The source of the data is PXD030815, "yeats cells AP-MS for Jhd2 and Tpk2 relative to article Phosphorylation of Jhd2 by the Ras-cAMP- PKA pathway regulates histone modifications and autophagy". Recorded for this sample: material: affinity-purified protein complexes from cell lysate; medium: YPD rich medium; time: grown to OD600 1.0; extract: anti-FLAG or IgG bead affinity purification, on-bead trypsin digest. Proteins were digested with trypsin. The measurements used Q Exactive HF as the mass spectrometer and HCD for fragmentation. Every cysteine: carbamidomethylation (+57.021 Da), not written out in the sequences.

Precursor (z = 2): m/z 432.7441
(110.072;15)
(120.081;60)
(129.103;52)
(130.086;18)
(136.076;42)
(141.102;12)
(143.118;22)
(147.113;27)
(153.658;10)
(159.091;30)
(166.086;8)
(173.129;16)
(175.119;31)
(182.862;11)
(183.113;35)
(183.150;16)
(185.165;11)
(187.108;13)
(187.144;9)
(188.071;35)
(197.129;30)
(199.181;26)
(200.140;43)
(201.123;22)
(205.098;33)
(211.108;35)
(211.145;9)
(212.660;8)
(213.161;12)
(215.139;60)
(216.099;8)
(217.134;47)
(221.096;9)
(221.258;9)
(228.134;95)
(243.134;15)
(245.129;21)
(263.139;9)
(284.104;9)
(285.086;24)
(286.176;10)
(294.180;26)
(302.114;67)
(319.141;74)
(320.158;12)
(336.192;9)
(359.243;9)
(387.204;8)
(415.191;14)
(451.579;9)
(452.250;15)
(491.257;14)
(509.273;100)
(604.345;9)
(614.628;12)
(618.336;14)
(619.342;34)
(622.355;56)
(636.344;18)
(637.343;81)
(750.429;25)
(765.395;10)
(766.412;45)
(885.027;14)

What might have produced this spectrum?
ELLGGTFK 95%

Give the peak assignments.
{"120.081": "Imm-F", "129.103": "y1-H2O", "130.086": "y1-NH3", "147.113": "y1", "215.139": "a2", "216.099": "int. GGT", "228.134": "int. LGG", "243.134": "b2", "294.180": "y2", "452.250": "y4", "491.257": "y5-H2O", "509.273": "y5", "604.345": "y6-H2O", "622.355": "y6"}

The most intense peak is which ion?
Peak m/z 509.273 -> y5: the last 5 residues (GGTFK), charge 1+.

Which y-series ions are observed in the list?
y1, y2, y4, y5 and y6.

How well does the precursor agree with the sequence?
A theoretical m/z of 432.7449 puts the error at -1.9 ppm.

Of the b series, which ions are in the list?
b2.